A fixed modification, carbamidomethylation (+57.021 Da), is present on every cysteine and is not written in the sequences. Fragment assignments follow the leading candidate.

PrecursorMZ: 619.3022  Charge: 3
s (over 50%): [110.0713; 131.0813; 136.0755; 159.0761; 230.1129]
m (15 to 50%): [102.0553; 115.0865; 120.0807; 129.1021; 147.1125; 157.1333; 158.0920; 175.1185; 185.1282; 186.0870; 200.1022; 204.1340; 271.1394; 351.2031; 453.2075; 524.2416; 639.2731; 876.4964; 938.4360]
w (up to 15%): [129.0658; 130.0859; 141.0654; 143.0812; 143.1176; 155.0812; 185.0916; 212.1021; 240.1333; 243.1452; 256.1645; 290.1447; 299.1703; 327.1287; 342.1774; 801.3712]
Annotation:
* 159.0761 = b2
* 230.1129 = b3
* 110.0713 = immonium H
* 131.0813 = a2
* 136.0755 = immonium Y
* 129.1021 = y1-H2O
* 120.0807 = immonium F
* 157.1333 = internal AI-CO
* 200.1022 = internal AAG
* 204.1340 = y2
* 185.1282 = internal AI
* 147.1125 = y1
* 271.1394 = internal AAGA
* 351.2031 = y3
* 115.0865 = internal AA-CO
* 938.4360 = y8
* 143.0812 = internal AA
* 212.1021 = b3-H2O
* 129.0658 = internal AG
* 141.0654 = b2-H2O
* 130.0859 = y1-NH3
* 256.1645 = internal AAI
* 801.3712 = y7
ID: SAAIAAGAAAYHYDATFGK - 90%
PTMs: none
Molecular formula: C84H122N22O26
Calculated monoisotopic mass: 1854.8901 Da
Precursor mass error: -2.8 ppm
Bonds covered: 7 of 18
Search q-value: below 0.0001
Protein match: Probable cytosol aminopeptidase (pepA, Q7WD42)
Organism: Bordetella bronchiseptica
Residues the ladder does not order: S1-A2, I4-Y11, Y13-T16

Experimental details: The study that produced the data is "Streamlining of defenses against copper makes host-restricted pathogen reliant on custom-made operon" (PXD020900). Organism(s): Bordetella bronchiseptica. Conditions of this sample: material: cells; medium: Stainer-Scholte medium. The peptides come from proteins digested with trypsin. Mass spectrometer: Q Exactive.